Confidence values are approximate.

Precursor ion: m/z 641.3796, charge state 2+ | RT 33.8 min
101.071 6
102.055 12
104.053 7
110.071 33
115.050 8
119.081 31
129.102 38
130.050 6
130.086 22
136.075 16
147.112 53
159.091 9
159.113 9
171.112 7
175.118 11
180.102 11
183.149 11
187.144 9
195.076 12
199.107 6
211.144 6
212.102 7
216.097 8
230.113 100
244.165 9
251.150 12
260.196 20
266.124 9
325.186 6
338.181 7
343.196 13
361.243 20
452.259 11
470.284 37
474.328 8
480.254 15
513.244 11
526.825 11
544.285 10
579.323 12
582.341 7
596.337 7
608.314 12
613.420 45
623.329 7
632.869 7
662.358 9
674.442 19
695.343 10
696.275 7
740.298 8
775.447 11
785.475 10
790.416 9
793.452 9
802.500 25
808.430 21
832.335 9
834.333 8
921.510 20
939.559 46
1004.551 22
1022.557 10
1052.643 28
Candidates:
  TQIHQSLLTIK [99%]
Mods: none
Elemental formula: C57H100N16O17
Precursor mass error: -0.5 ppm
Bond coverage: 9 of 10
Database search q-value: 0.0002
From protein: Hemicentin-1-like (LOC116296164, A0A6P8I5H0)
Location: 796-806
Precursor neutral mass: 1280.745 Da
Stretches of unproven order: T1-Q2
Marked peaks: 230.11 = b2 | 147.11 = y1 | 939.56 = y8 | 129.10 = y1-H2O | 470.28 = y8^2+ | 110.07 = imm H | 1052.64 = y9 | 802.50 = y7 | 130.09 = y1-NH3 | 1004.55 = b9-H2O | 808.43 = b7 | 260.20 = y2 | 921.51 = b8 | 361.24 = y3 | 674.44 = y6 | 480.25 = b4 | 343.20 = b3 | 608.31 = b5 | 251.15 = int IH | 526.83 = y9^2+ | 452.26 = b8-H2O^2+ | 695.34 = b6 | 1022.56 = b9 | 785.48 = y7-NH3 | 790.42 = b7-H2O | 266.12 = int HQ | 474.33 = y4 | 216.10 = int QS | 212.10 = b2-H2O | 632.87 = parent-NH3^2+ | 582.34 = y10-NH3^2+ | 101.07 = imm Q | 325.19 = b3-H2O

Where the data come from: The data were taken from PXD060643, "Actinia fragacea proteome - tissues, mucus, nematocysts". The sample originates from Actinia fragacea. Sample details: material: nematocysts; extract: SDT buffer protein extract, trypsin digest. Peptides were generated by digestion with trypsin. Data acquired on Q Exactive HF.